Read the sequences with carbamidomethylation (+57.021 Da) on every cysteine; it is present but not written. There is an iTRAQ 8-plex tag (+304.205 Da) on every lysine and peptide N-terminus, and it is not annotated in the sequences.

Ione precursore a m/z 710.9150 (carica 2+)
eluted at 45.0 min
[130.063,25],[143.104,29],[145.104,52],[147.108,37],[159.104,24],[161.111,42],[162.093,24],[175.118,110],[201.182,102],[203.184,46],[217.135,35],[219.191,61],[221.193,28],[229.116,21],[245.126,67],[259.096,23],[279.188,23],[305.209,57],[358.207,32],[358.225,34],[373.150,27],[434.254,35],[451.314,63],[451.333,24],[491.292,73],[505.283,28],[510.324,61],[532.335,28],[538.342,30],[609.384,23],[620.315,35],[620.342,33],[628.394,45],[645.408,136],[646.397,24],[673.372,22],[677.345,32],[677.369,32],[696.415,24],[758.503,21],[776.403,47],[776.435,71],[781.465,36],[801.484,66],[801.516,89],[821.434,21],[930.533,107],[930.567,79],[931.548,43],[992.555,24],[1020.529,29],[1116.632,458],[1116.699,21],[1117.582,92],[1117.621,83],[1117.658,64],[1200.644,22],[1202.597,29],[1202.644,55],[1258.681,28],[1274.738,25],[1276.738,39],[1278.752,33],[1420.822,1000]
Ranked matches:
1) WEGVPFILR: 0.98
Theoretical neutral mass: 1419.8181 Da; Precursor mass error: -1.9 ppm; Bonds covered: 6 of 8; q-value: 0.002
Fragment assignments:
mz,ion
1420.822,p+
645.408,y_5+
175.118,y_1+
930.533,y_8+
491.292,b_1+
776.435,b_4+
801.484,y_7+
305.209,cleaved tag
628.394,y_5-NH3+
620.342,b_2+
677.345,b_3+
1020.529,b_6+

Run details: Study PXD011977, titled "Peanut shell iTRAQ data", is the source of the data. The sample was taken from Arachis hypogaea. Proteins were subjected to digestion with trypsin. What were the spectra measured on? TripleTOF 5600.